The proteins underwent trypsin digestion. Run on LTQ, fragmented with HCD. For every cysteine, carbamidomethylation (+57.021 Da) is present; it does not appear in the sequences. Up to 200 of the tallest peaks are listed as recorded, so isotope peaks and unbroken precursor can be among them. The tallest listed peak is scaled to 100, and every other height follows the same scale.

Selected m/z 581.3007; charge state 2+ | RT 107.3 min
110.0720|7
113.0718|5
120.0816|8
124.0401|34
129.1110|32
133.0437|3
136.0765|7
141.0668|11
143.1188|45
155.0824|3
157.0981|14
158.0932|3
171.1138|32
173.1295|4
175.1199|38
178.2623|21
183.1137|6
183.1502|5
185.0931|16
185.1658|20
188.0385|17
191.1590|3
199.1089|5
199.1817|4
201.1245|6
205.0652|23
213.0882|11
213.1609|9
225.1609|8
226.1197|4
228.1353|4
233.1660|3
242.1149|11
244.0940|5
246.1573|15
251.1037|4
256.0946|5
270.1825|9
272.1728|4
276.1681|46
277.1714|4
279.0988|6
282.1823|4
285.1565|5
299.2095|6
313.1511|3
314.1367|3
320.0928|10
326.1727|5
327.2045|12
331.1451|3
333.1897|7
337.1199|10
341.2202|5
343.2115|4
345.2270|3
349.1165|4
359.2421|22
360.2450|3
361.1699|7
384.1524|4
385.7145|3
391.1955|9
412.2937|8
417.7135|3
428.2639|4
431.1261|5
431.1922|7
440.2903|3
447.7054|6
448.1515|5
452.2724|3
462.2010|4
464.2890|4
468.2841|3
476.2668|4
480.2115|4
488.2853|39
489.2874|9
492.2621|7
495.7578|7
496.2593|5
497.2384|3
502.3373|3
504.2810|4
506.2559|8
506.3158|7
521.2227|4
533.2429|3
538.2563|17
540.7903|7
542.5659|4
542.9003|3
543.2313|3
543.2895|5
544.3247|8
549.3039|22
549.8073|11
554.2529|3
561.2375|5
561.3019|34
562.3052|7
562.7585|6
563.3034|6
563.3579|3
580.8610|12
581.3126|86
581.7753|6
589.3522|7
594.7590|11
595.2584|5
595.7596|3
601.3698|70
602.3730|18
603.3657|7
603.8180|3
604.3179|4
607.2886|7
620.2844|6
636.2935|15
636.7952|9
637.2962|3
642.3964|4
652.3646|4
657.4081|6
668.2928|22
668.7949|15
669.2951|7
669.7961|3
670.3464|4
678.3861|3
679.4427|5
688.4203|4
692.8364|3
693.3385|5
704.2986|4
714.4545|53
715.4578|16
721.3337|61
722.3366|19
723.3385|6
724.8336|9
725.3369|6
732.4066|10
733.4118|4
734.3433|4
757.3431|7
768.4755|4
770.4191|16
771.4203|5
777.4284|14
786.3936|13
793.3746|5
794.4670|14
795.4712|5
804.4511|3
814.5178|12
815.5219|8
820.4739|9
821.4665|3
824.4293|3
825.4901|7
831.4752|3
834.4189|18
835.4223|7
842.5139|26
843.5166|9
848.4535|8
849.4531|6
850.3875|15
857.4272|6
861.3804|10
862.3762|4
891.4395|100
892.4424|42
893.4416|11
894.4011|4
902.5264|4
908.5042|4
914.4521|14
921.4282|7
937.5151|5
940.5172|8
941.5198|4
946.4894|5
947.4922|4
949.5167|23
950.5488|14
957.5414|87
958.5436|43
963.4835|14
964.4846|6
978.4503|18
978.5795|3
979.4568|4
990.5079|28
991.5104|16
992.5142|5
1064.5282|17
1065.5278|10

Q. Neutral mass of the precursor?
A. The neutral mass is 1160.587 Da, from (m/z − 1.00728) × 2.

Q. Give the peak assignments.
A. 141.0668 -> b2-CH4SO, 158.0932 -> y1-NH3, 175.1199 -> y1, 205.0652 -> b2, 246.1573 -> y2, 256.0946 -> b3-CH4SO, 320.0928 -> b3, 359.2421 -> y3, 360.2450 -> y3 iso1, 384.1524 -> b4-CH4SO, 431.1261 -> b4-NH3, 448.1515 -> b4, 488.2853 -> y4, 489.2874 -> y4 iso1, 497.2384 -> b5-CH4SO, 533.2429 -> a5, 543.2313 -> b5-H2O, 549.3039 -> precursor-CH4SO²⁺, 549.8073 -> precursor-CH4SO²⁺ iso1, 561.2375 -> b5, 601.3698 -> y5, 602.3730 -> y5 iso1, 714.4545 -> y6, 715.4578 -> y6 iso1, 825.4901 -> y7-NH3, 842.5139 -> y7, 843.5166 -> y7 iso1, 940.5172 -> y8-NH3, 941.5198 -> y8-NH3 iso1, 957.5414 -> y8, 958.5436 -> y8 iso1

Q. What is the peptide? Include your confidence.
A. GM[Oxidation]DQLLELAR, probability 0.99

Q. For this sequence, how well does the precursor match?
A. The error is +0.8 ppm relative to the theoretical m/z of 581.3003.

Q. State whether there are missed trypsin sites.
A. Zero.